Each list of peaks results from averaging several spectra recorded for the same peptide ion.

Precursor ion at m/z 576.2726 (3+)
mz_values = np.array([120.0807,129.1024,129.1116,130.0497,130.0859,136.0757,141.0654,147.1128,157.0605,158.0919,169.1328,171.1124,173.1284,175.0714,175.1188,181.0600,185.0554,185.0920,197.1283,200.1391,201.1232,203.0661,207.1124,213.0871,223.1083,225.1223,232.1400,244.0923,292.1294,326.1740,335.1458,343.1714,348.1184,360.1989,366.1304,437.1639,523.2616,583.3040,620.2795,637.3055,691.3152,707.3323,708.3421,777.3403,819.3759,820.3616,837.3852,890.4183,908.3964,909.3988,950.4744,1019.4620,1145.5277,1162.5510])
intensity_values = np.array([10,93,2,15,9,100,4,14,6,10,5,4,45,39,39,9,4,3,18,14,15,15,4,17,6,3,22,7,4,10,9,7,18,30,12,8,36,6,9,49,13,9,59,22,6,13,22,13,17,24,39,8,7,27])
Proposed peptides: {"DSYAKPDIEANYQGR": 0.99}
Mods: none; Formula: C74H111N21O27; Calculated mass: 1725.7958 Da; Explained intensity: 67%; Protein's organism: Escherichia coli; Order taken from the database: D1-S2, P6-D7
Fragment matches:
136.0757: Imm-Y
708.3421: y6+
637.3055: y5+
175.0714: a2+
175.1188: y1+
950.4744: y8+
523.2616: y4+
360.1989: y3+
1162.5510: y10+
232.1400: y2+
837.3852: y7+
777.3403: b7+
348.1184: b3-H2O+
213.0871: internal PD
203.0661: b2+
200.1391: internal AK
890.4183: b8+
691.3152: y6-NH3+
820.3616: y7-NH3+
366.1304: b3+
326.1740: internal PDI
158.0919: y1-NH3+
620.2795: y5-NH3+
437.1639: b4+
1019.4620: b9+
1145.5277: y10-NH3+
343.1714: y3-NH3+
819.3759: y7-H2O+
292.1294: internal YQ
185.0554: b2-H2O+
185.0920: internal PD-CO
129.1116: Imm-R

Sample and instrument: Sampled organism(s): Escherichia coli. Which fragmentation method? HCD.